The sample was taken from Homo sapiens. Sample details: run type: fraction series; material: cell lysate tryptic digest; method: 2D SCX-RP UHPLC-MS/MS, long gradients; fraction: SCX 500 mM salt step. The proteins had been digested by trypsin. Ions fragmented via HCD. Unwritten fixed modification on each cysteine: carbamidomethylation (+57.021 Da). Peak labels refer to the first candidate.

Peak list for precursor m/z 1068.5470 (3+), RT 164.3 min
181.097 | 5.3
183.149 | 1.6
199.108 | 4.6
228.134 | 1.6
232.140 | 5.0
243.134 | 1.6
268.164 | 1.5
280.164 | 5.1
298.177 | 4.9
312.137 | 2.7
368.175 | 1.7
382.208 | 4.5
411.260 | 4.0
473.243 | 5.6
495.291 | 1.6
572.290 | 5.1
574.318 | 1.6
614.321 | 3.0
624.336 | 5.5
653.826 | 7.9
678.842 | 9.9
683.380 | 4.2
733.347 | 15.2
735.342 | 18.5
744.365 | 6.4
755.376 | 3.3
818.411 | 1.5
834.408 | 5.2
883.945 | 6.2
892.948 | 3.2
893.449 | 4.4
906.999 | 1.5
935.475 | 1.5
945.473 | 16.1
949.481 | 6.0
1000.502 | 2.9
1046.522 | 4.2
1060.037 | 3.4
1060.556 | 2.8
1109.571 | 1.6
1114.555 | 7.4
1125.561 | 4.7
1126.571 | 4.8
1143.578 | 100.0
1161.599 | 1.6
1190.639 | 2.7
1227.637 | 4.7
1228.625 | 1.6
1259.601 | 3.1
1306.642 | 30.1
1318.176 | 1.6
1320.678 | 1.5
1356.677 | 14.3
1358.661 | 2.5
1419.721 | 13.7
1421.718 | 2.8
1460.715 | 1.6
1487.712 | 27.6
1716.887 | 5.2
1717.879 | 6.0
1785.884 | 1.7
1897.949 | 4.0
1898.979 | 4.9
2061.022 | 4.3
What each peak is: {"y10": 1143.578, "y11": 1306.642, "b13": 1487.712, "y6": 735.342, "y8": 945.473, "b6": 733.347, "b12": 1356.677, "y12": 1419.721, "b12++": 678.842, "y11++": 653.826, "b10": 1114.555, "b13++": 744.365, "b16-H2O++": 883.945, "y15 isotope": 1717.879, "b17++": 949.481, "y8++": 473.243, "PGLNIE internal": 624.336, "PT-H2O internal": 181.097, "b15-H2O++": 834.408, "y15": 1716.887, "y10++": 572.290, "PTV-H2O internal": 280.164, "y2": 232.140, "PTV internal": 298.177, "y10-NH3": 1126.571, "y10-H2O": 1125.561, "b11": 1227.637, "PT internal": 199.108, "PGLN internal": 382.208, "b16++ isotope": 893.449, "b18": 2061.022, "y9": 1046.522, "PTVL internal": 411.260, "b17": 1897.949, "b16++": 892.948, "b11++": 614.321, "b9": 1000.502, "y6++": 368.175, "IE internal": 243.134, "LN internal": 228.134, "PGLNI internal": 495.291, "GLP internal": 268.164}
Likeliest peptide: FMFHGLPGLNIEMPTVLYPTPLPQYDGR
Assignment confidence: highly likely, 90%
PTMs: none
Elemental formula: C150H223N35O39S2
Theoretical neutral mass: 3202.5984 Da
Precursor mass error: +6.5 ppm
Cleavages seen: 13 of 27
Protein's organism: Homo sapiens
Observed mass: 3202.619 Da
Residues whose order the peaks leave open: F1-L6, P7-L9, P14-V16, P21-L22, P23-D26, G27-R28